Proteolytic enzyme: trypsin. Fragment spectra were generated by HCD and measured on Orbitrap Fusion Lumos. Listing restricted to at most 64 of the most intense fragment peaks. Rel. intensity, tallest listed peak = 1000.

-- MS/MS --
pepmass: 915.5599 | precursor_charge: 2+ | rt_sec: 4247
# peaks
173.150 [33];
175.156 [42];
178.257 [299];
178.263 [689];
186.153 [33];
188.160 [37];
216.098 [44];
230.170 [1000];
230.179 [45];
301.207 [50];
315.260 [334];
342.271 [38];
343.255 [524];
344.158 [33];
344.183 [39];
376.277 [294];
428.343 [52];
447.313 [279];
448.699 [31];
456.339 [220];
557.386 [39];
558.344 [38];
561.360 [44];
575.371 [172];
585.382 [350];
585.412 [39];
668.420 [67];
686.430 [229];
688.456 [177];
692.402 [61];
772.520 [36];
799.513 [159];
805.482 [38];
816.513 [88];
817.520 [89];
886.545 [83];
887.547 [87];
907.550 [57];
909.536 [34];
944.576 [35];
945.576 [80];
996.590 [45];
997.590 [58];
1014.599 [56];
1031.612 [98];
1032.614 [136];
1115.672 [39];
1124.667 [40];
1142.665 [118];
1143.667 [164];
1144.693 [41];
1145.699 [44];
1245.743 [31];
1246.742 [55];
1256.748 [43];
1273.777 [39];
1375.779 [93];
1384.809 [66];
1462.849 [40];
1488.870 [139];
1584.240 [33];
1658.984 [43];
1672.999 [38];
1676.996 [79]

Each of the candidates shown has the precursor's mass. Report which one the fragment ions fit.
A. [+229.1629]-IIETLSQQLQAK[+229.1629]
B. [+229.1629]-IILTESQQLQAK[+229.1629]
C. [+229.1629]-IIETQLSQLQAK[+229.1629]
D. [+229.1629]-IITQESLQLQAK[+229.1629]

Option A, [+229.1629]-IIETLSQQLQAK[+229.1629]. Number of matched b and y ions: 17 for A, 13 for B, 13 for C and 10 for D.

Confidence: almost certain
Fragment ions:
- 216.10: internal-SQ
- 230.17: whole tag
- 315.26: a1
- 343.26: b1
- 344.16: internal-SQQ
- 344.18: internal-IET
- 376.28: y1
- 428.34: a2
- 447.31: y2
- 456.34: b2
- 557.39: a3
- 558.34: y3-NH3
- 575.37: y3
- 585.38: b3
- 668.42: b4-H2O
- 686.43: b4
- 688.46: y4
- 799.51: b5
- 816.51: y5
- 817.52: y5 isotope
- 886.55: b6
- 887.55: b6 isotope
- 944.58: y6
- 996.59: b7-H2O
- 1014.60: b7
- 1031.61: y7
- 1142.67: b8
- 1143.67: b8 isotope
- 1144.69: y8
- 1145.70: y8 isotope
- 1245.74: y9